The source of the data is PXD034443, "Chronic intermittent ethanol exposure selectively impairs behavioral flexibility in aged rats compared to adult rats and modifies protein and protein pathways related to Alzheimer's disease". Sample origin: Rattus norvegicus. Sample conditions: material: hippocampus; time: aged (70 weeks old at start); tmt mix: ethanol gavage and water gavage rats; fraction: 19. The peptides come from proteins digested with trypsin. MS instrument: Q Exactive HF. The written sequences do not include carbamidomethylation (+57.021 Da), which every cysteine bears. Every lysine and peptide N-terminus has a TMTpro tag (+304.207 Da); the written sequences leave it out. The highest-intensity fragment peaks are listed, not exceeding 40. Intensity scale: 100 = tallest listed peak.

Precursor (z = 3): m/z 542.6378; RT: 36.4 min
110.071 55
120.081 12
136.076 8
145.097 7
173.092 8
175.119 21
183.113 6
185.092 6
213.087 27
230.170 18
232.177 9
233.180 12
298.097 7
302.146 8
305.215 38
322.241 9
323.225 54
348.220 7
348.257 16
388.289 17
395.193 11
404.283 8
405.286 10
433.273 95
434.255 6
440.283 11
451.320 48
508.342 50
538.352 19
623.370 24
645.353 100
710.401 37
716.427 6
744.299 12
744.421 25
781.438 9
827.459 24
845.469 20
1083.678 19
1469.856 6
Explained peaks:
- 451.320: y1 +K
- 508.342: y2 +G
- 623.370: y3 +D
- 710.401: y4 +S
- 781.438: y5 +A
- 433.273: b1 +Q
- 645.353: b3 +PD
- 744.421: b4 +V
- 845.469: b5 +T
- 827.459: b5-H2O
- 716.427: a4
- 145.097: int TA-CO
- 173.092: int TA
- 185.092: int PD-CO
- 213.087: int PD
- 305.215: tag ion
Best hit: QPDVTASDGK (99%)
Mods: only the fixed ones
Monoisotopic mass: 1624.8917 Da
Error: -0.1 ppm
From protein: Consortin, connexin sorting protein (Cnst, A0A8I5ZKG8)
Protein's organism: Rattus norvegicus